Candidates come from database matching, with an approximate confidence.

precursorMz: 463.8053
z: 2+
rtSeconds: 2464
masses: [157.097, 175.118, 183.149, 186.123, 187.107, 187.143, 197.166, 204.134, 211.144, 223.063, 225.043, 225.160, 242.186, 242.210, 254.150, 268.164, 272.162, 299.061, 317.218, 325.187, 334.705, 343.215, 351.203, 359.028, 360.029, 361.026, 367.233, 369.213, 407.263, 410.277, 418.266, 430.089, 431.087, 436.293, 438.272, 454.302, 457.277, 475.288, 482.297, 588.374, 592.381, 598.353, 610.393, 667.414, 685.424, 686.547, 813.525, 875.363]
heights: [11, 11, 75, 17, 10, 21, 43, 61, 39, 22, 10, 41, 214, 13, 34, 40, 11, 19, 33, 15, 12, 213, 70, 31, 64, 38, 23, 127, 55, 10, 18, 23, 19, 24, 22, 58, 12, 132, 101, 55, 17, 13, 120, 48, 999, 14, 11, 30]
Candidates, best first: {"LKPLGTLKG": "very high, 99%"}
Mass error: -0.0 ppm | Explained intensity: 81% | Bonds covered: 7 of 8 | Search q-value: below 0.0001 | Organism: Aquifex aeolicus | Neutral mass: 925.596 Da | Residues whose order the peaks leave open: K8-G9
Ions assigned: 183.15 int. PL-CO, 186.12 y2-H2O, 187.11 y2-NH3, 204.13 y2, 211.14 int. PL, 225.16 b2-NH3, 242.19 b2, 254.15 int. LGT-H2O, 268.16 int. PLG, 272.16 int. LGT, 317.22 y3, 334.71 y7-NH3 2+, 343.22 y7 2+, 369.21 int. PLGT, 407.26 y8 2+, 418.27 y4, 457.28 y5-H2O, 475.29 y5, 482.30 int. PLGTL, 588.37 y6, 592.38 b6-H2O, 610.39 b6, 667.41 y7-H2O, 685.42 y7, 813.53 y8

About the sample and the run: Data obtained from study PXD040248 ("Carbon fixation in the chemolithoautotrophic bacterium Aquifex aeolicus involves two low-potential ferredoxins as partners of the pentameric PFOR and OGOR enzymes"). Organism of origin: Aquifex aeolicus. Experimental condition: strain: VF5; material: cells; medium: SME mineral medium with H2/CO2 and thiosulfate; time: late exponential phase; extract: soluble fraction. Cleaved with trypsin. Instrument used: Q Exactive. Fragmentation used: HCD.